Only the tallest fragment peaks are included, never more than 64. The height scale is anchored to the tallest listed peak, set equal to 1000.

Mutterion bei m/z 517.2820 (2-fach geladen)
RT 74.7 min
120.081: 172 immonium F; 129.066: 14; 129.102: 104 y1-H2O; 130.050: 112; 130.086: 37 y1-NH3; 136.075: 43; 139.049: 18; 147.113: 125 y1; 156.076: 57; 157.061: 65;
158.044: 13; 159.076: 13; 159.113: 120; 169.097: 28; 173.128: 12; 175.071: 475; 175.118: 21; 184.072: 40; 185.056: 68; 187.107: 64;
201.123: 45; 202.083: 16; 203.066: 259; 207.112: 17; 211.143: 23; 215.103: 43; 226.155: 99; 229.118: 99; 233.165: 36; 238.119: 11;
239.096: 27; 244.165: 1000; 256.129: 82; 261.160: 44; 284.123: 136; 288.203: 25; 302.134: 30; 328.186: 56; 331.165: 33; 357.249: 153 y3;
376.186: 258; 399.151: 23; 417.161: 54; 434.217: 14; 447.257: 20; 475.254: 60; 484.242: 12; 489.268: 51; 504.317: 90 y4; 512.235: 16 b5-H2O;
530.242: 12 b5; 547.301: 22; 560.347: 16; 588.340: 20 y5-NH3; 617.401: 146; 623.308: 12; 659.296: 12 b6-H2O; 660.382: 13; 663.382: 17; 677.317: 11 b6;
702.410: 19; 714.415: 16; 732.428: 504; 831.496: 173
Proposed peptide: EIEGTFPIK
Reliability: 0.80
Other contenders: EIEGTFIPK (prob. 0.10)

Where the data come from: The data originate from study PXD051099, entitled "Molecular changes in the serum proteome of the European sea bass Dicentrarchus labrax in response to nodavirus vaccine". Sample from Dicentrarchus labrax. The study characterises the serum proteome of European sea bass by shotgun proteomics and compares serum from fish vaccinated against red-spotted grouper nervous necrosis nodavirus (RGNNV) with serum from unvaccinated fish. The digesting enzyme was trypsin. For these measurements the instrument was Orbitrap Exploris 480.